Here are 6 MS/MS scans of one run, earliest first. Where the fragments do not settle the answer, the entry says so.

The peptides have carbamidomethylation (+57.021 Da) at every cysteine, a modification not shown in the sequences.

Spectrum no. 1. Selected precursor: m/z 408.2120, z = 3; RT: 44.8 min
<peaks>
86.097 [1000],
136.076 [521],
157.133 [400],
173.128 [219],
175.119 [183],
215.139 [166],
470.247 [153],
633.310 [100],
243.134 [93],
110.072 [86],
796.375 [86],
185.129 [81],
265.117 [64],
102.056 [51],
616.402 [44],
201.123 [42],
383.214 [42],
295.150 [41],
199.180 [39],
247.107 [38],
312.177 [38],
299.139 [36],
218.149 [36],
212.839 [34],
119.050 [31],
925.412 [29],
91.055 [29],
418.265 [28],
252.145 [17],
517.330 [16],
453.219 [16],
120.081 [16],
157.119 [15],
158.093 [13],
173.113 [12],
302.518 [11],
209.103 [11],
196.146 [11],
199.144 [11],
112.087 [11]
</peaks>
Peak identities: y1 at 175.119, y2 at 312.177, y3 at 383.214, y4 at 470.247, y5 at 633.310, y6 at 796.375, y7 at 925.412, b2 at 185.129, y1-NH3 at 158.093, y2-NH3 at 295.150, y4-NH3 at 453.219, a2 at 157.133, AH internal at 209.103, LE-CO internal at 215.139, LE internal at 243.134, imm(L/I) at 86.097, imm(E) at 102.056, imm(H) at 110.072, imm(R-NH3) at 112.087, imm(Y) at 136.076
Proposed peptide: ALLEYYSAHR
Est. probability: 99%
Bond coverage: 8 of 9 | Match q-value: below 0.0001 | Observed mass: 1221.614 Da | Stretches of unproven order: A1-L2

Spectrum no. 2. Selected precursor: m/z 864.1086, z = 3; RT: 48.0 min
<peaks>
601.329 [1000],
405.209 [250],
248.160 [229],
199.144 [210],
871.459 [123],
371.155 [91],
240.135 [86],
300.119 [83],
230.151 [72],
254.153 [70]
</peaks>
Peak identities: y5 at 405.209, y7 at 601.329, y10 at 871.459, KT internal at 230.151, PAA internal at 240.135, PSD internal at 300.119, APSD internal at 371.155
Proposed peptide: AKTPAAPAPSDAPSDGTALNGVPVGGSGK
Est. probability: 60%
Observed mass: 2589.304 Da

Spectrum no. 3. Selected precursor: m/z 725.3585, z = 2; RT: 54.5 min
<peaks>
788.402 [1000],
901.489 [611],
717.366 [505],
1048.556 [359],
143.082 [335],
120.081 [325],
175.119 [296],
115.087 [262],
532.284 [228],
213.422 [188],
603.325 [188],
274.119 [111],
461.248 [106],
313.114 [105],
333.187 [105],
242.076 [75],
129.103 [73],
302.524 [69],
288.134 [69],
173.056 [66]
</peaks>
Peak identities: y1 at 175.119, y3 at 333.187, y4 at 461.248, y5 at 532.284, y6 at 603.325, y7 at 717.366, y8 at 788.402, y9 at 901.489, y10 at 1048.556, b2 at 143.082, a2 at 115.087, DG internal at 173.056, imm(F) at 120.081
Proposed peptide: AADGSFLANAAQASR
Est. probability: 99%
Bond coverage: 10 of 14 | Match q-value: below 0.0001 | Observed mass: 1448.702 Da | Stretches of unproven order: D3-S5, A13-S14

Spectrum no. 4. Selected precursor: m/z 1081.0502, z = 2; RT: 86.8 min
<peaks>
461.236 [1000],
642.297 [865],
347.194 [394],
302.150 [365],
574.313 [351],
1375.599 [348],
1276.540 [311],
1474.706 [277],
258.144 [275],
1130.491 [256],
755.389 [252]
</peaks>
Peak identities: y3 at 347.194, y4 at 461.236, y5 at 574.313, b6 at 642.297, b7 at 755.389, b12 at 1276.540, b14 at 1474.706, y2-H2O at 258.144, b3-H2O at 302.150
Proposed peptide: ATFANHIDSGDFVVIINAEK
Est. probability: 90%
Bond coverage: 7 of 19 | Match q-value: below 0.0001 | Observed mass: 2160.086 Da | Stretches of unproven order: A1-H6, D8-F12, A18-K20

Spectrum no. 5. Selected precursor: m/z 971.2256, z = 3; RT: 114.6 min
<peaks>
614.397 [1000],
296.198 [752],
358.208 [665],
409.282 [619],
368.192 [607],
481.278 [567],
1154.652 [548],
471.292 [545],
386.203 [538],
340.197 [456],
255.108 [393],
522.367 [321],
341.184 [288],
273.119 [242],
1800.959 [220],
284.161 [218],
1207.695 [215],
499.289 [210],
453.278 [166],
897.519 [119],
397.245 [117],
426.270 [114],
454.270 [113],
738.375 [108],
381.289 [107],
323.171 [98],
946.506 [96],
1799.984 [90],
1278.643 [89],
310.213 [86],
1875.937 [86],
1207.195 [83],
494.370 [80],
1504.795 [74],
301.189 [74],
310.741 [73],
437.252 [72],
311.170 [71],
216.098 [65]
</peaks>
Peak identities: y5 at 614.397, y8 at 897.519, y10 at 1154.652, y17++ at 946.506, y22++ at 1207.195, b3 at 216.098, b4 at 273.119, b5 at 386.203, b6 at 499.289, b4-H2O at 255.108, b5-H2O at 368.192, b6-H2O at 481.278, a5 at 358.208, a6 at 471.292, PVS internal at 284.161, PVV internal at 296.198, LPV internal at 310.213, LPVS internal at 397.245, LPVV internal at 409.282, PVVLL internal at 522.367, y22++ 13C at 1207.695
Proposed peptide: GGTGILPVVLLPVSPELDTRPADLQVVR
Est. probability: 90%
Bond coverage: 8 of 27 | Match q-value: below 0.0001 | Observed mass: 2910.655 Da | Stretches of unproven order: G1-T3, P7-L11, P12-D18, T19-R20, P21-D23, L24-R28

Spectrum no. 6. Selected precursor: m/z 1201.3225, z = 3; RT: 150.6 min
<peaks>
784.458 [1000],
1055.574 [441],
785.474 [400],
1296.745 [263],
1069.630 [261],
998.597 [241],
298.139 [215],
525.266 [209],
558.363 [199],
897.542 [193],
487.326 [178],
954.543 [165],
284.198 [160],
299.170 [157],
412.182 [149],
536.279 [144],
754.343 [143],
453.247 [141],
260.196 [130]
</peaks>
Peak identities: y2 at 260.196, y4 at 487.326, y5 at 558.363, y7 at 784.458, y8 at 897.542, y9 at 998.597, y10 at 1069.630, y13 at 1296.745, b3 at 284.198, b9 at 954.543, PEA internal at 298.139, ANI internal at 299.170, PEAN internal at 412.182, PQNL internal at 453.247, PEANI internal at 525.266
Proposed peptide: VLAAFPQNLTPEQQVGDALAELGGLATLPEANIIK
Est. probability: 90%
Bond coverage: 10 of 34 | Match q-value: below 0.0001 | Observed mass: 3600.946 Da | Stretches of unproven order: V1-A3, A4-L9, T10-L22, G23-L25, P29-E30, N32-I33, I34-K35

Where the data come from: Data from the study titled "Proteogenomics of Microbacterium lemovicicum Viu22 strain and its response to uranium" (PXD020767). The sample material stems from Microbacterium sp. LEw-1055. Proteins separated by SDS-PAGE, bands sliced and digested with trypsin; peptides analysed by nanoLC-MS/MS on a Q Exactive HF with a 180-min gradient. Sample details: strain: Viu22. The protease here was trypsin. Instrument: Q Exactive HF.